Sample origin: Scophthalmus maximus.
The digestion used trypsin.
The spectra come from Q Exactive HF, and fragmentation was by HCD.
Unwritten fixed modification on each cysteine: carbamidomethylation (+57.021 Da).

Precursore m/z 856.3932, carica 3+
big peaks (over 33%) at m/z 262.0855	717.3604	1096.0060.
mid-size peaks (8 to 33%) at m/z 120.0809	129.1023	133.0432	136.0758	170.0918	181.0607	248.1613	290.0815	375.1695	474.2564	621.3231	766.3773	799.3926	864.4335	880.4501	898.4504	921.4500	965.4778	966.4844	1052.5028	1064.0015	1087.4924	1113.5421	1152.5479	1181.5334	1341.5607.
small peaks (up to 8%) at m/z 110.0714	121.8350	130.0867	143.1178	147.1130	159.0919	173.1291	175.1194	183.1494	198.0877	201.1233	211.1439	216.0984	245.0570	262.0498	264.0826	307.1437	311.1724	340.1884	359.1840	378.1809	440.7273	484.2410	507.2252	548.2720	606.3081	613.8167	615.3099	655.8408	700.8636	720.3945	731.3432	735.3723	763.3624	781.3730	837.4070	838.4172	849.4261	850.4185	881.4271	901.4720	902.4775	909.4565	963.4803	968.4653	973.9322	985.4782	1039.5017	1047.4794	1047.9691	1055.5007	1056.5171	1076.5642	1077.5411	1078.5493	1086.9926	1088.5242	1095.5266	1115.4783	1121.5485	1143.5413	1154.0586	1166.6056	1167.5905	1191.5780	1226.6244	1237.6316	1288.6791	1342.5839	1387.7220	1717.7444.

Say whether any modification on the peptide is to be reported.
No, there is none to report.

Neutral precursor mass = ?
Result 2566.158 Da; calc: (m/z − 1.00728) × 3.

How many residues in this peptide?
Its length is 23 residues.

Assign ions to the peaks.
717.3604 y6, 921.4500 y8, 120.0809 imm(F), 898.4504 b9, 864.4335 y7, 1113.5421 b11, 1341.5607 y11, 129.1023 y1-H2O, 1181.5334 y10, 880.4501 b9-H2O, 133.0432 imm(C(cam)), 147.1130 y1, 378.1809 y3, 1095.5266 b11-H2O, 1226.6244 b12, 781.3730 b8-H2O, 307.1437 y2, 359.1840 y6++, 985.4782 b10, 507.2252 y4, 130.0867 y1-NH3, 340.1884 int(PLE)

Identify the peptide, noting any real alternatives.
1. APVLDDSTVSQLCEMGFPLEACK (prob. 90%)

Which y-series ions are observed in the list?
y1, y2, y3, y4, y6, y7, y8, y10 and y11.

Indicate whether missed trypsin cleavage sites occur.
It has none.

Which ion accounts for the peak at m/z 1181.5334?
For m/z 1181.5334, the assignment is y10: the last 10 residues (EMGFPLEACK), charge 1+.